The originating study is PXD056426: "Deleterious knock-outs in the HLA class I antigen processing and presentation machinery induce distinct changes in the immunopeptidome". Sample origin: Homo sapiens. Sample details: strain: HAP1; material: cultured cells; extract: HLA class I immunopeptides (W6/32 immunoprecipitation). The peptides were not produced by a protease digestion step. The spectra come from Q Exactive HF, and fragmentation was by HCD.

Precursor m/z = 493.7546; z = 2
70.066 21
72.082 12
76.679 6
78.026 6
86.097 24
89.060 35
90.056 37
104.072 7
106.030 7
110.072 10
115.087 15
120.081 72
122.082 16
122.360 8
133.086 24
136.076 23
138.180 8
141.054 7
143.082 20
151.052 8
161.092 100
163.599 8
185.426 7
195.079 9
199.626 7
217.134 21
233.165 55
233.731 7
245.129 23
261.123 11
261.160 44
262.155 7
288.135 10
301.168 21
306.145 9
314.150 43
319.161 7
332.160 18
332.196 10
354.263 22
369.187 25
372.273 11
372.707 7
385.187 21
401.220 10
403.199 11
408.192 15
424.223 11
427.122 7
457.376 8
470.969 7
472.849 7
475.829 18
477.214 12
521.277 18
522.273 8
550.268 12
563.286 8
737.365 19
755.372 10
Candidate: FLYPFSAAA [very strong]
Error: +3.8 ppm; Matched intensity: 60%; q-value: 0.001; From protein: Collagen alpha-1(XXVI) chain (COL26A1, Q96A83); Species: Homo sapiens; Precursor neutral mass: 985.495 Da; Residues the ladder does not order: F1-L2
Fragment matches:
P immonium	70.066
L/I immonium	86.097
y1	90.056
F immonium	120.081
Y immonium	136.076
y2-H2O	143.082
y2	161.092
internal-PF-CO	217.134
a2	233.165
internal-PF	245.129
internal-YP	261.123
b2	261.160
internal-FSA-H2O	288.135
internal-FSA	306.145
internal-PFS-H2O	314.150
y4	319.161
internal-PFS	332.160
internal-PFSA	403.199
internal-YPF	408.192
b3	424.223
b4	521.277
y6	563.286
b6-H2O	737.365
b6	755.372